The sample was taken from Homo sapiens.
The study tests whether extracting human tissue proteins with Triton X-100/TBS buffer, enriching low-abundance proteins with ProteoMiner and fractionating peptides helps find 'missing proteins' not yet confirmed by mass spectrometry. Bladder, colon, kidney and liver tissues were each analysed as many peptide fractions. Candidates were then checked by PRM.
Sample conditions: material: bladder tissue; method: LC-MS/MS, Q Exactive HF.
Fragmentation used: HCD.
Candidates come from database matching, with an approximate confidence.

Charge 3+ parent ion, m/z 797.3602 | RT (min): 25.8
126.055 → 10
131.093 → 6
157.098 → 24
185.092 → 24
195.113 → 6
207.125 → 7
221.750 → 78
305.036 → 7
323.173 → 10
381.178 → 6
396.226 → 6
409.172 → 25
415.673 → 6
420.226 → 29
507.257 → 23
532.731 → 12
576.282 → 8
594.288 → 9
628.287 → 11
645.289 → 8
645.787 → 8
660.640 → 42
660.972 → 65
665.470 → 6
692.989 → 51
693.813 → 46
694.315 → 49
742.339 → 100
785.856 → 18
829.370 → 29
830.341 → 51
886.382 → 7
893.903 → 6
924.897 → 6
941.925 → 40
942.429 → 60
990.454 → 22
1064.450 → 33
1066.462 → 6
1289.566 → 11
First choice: Q[Deamidated]PSPPPQSSPPPQPHPC[Carbamidomethyl]HTC[Carbamidomethyl]R
Certainty: 55%
Not ruled out: QPSPPPQSSPPPQPHPC[Carbamidomethyl]HTC[Carbamidomethyl]R at M+1 - 35%; something else - 10%
Deamidation and a 13C precursor both add about 1 Da.
Protein's organism: Homo sapiens
Precursor neutral mass: 2389.059 Da
Ion assignments, taking the likeliest candidate: internal-PPQ (323.173), y6^2 (415.673), internal-PPPQ (420.226), internal-PPPQS (507.257), y8^2 (532.731), internal-PPPQSS (594.288), y10^2 (645.289), y10^2+i (645.787), y18^3 (692.989), y11^2 (693.813), y11^2+i (694.315), y12^2 (742.339), y13^2 (785.856), y14^2 (829.370), y6 (830.341), y16^2 (941.925), y16^2+i (942.429), y17^2 (990.454), y8 (1064.450), y10 (1289.566)